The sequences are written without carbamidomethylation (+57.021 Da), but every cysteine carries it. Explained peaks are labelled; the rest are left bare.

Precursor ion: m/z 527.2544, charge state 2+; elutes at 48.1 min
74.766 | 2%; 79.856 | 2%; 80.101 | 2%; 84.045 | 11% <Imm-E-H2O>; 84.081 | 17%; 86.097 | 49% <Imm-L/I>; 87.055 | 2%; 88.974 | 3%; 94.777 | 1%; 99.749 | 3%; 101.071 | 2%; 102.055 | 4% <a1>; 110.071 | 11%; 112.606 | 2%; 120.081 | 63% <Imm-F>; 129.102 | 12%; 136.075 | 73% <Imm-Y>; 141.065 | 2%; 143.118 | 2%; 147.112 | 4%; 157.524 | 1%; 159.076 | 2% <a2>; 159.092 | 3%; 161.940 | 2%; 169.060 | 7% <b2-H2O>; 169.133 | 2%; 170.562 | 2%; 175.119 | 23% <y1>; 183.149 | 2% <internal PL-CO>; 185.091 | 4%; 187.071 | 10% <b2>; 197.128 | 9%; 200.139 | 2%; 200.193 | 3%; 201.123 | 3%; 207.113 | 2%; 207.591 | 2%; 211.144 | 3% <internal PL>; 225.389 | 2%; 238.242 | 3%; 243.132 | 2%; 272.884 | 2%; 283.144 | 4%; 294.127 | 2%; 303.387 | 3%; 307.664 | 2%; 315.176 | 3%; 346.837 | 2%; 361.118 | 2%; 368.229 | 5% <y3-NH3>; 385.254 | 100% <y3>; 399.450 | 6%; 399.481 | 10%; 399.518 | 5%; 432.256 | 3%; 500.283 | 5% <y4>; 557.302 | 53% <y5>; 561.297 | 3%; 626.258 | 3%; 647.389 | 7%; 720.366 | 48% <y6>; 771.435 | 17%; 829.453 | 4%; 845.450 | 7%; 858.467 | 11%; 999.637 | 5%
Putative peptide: EGFYGDPLR - 0.99
Theoretical neutral mass: 1052.4927 Da
Precursor error: +1.5 ppm
Bonds covered: 6 of 8
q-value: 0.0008
Residues whose order the peaks leave open: E1-G2, P7-L8
Probably co-isolated: VPSPLESLGR/2 at m/z 527.80, with 197.128: b2 | 432.256: y4 | 561.297: y5 | 771.435: y7 | 858.467: y8

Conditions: Species: Schistosoma mansoni. Experimental condition: material: esophageal fragment of adult worm; time: adult, 45 days after mouse infection. The proteins underwent trypsin digestion. What were the spectra measured on? Q Exactive HF.